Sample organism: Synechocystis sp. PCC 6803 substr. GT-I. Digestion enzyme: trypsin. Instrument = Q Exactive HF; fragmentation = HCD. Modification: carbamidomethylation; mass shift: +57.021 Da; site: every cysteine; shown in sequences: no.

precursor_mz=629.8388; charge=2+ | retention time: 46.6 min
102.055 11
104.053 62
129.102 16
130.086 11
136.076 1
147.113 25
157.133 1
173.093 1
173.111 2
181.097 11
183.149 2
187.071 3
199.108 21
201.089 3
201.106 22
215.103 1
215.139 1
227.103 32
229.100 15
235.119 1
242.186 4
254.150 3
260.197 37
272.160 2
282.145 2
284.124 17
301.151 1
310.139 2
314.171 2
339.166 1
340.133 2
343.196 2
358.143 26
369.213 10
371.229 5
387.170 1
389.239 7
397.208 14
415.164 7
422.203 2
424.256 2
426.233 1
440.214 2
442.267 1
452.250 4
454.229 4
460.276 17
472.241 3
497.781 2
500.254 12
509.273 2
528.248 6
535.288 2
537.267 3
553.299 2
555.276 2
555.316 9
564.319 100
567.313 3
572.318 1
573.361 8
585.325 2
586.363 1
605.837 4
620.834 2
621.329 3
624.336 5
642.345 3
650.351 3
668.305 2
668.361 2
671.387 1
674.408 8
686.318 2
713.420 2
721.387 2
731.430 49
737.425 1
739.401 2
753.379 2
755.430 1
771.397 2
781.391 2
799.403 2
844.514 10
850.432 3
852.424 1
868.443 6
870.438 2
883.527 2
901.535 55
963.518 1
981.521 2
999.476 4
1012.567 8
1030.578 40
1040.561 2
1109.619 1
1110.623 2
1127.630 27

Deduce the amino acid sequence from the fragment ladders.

The precursor has m/z 629.8388 and charge 2+, which gives a neutral mass of 1257.663 Da.

y ladder, starting at 19.018 for water plus a proton, read from the C-terminus:
y1 147.113: +128.095 = K
y2 260.197: +113.084 = L/I
y3 389.239: +129.042 = E
y4 460.276: +71.037 = A
y5 573.361: +113.085 = L/I
y6 674.408: +101.047 = T
y7 731.430: +57.022 = G
y8 844.514: +113.084 = L/I
y9 901.535: +57.021 = G
y10 1030.578: +129.043 = E
y11 1127.630: +97.052 = P
Beyond the last y ion, up to the whole peptide (MH+): 131.04 = M

b series, reading in from the N-terminus, initial value a proton (1.007):
b2 229.100: +228.093 = maybe D + L/I, or E + V, or M + P, or N + N; order not shown
b3 358.143: +129.043 = E
b4 415.164: +57.021 = G
b5 528.248: +113.084 = L/I
b7 686.318: +158.070 = maybe A + S, or G + T; order not shown
b8 799.403: +113.085 = L/I
b9 870.438: +71.035 = A
b10 999.476: +129.038 = E
From the last b ion to the whole peptide (MH+ - H2O): 241.18 = maybe K + L/I; order not shown

The peptide MPEGLGTIAELK is the match, with a theoretical mass of 1257.664 Da. Telling L from I takes more than these masses.

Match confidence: very strong
Interpreted peaks: imm E = 102.055, imm M = 104.053, y1-18 = 129.102, y1-17 = 130.086, y1 = 147.113, int(AE-28) = 173.093, int(EG) = 187.071, int(PE-28) = 199.108, int(AE) = 201.089, a2 = 201.106, int(TI) = 215.139, int(PE) = 227.103, b2 = 229.100, y2-18 = 242.186, int(LGT-18) = 254.150, y2 = 260.197, int(LGT) = 272.160, int(PEG) = 284.124, int(IAE) = 314.171, b3-18 = 340.133, int(GTIA) = 343.196, b3 = 358.143, y3-18 = 371.229, a4 = 387.170, y3 = 389.239, int(PEGL) = 397.208, b4 = 415.164, y4-18 = 442.267, int(PEGLG) = 454.229, y4 = 460.276, a5 = 500.254, b5 = 528.248, int(PEGLGT) = 555.276, y11-18^2+ = 555.316, y11^2+ = 564.319, y5 = 573.361, parent-18^2+ = 620.834, parent-17^2+ = 621.329, b7-18 = 668.305, y6 = 674.408, b7 = 686.318, y7-18 = 713.420, y7 = 731.430, b8-18 = 781.391, b8 = 799.403, y8 = 844.514, b9-18 = 852.424, b9 = 870.438, y9-18 = 883.527, y9 = 901.535, b10 = 999.476, y10-18 = 1012.567, y10 = 1030.578, y11-18 = 1109.619, y11-18 iso1 = 1110.623, y11 = 1127.630